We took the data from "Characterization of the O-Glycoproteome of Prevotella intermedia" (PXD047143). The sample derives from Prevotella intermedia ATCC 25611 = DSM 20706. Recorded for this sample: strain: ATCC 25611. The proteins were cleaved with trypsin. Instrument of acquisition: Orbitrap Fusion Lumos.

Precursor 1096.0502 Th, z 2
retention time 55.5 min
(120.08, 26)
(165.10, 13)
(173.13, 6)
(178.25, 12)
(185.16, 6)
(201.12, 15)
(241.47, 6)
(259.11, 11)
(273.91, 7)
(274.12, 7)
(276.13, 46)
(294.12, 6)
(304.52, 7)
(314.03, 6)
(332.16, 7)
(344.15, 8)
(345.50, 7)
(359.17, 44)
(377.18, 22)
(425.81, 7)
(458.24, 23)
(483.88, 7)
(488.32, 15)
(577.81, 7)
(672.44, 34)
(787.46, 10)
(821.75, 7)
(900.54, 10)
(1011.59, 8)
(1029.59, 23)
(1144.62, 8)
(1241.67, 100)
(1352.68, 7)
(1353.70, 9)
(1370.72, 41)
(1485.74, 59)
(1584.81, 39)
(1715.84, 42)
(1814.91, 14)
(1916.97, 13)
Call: FQTVMVDEPDEIDAISILR
Confidence in the match: 50%
Not ruled out: FQTVMVDEPDELDAISILR, 50%
Measured neutral mass: 2190.086 Da
Ion assignments (best match): 1241.67 y11, 1485.74 y13, 276.13 b2, 359.17 b3-18, 1715.84 y15, 1370.72 y12, 1584.81 y14, 672.44 y6, 120.08 F immonium, 458.24 b4-18, 1029.59 y9, 377.18 b3, 488.32 y4, 201.12 int TV, 1814.91 y16, 259.11 b2-17, 787.46 y7, 900.54 y8, 1353.70 y12-17, 1144.62 y10, 344.15 int VDE, 1011.59 y9-18, 332.16 int TVM, 173.13 int TV-28